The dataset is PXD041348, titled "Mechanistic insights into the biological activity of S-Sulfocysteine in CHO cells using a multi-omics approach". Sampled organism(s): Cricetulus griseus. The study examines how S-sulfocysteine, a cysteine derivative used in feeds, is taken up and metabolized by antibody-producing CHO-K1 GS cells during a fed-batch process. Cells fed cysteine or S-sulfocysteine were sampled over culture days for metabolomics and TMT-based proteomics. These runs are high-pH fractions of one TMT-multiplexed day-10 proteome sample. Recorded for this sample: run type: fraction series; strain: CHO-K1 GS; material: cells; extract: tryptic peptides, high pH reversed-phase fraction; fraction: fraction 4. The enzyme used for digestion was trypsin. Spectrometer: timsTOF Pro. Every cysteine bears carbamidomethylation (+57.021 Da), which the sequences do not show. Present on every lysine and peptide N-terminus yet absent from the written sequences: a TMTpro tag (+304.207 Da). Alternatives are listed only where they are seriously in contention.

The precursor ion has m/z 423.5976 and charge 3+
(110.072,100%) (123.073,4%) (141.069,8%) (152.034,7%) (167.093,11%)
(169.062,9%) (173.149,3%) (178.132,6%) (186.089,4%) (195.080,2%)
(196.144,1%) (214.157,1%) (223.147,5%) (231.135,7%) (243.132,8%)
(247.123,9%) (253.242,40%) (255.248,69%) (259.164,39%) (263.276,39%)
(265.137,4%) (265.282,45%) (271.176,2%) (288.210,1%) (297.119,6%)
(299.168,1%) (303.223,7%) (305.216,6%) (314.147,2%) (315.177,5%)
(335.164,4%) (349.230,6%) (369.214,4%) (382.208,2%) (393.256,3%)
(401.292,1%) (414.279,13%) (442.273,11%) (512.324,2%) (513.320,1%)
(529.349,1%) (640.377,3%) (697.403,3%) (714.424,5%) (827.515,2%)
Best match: HLGQQLLR
ID confidence: secure
Modified residues: only the fixed ones | Monoisotopic mass: 1267.7685 Da | Bonds covered: 5 of 7 | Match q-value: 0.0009
Peak identities: 110.072: imm(H) | 271.176: y2-NH3 | 288.210: y2 | 305.216: whole tag | 314.147: int GQQ | 401.292: y3 | 414.279: a1 | 442.273: b1 | 512.324: y4-NH3 | 529.349: y4 | 640.377: y5-NH3 | 697.403: y6-NH3 | 714.424: y6 | 827.515: y7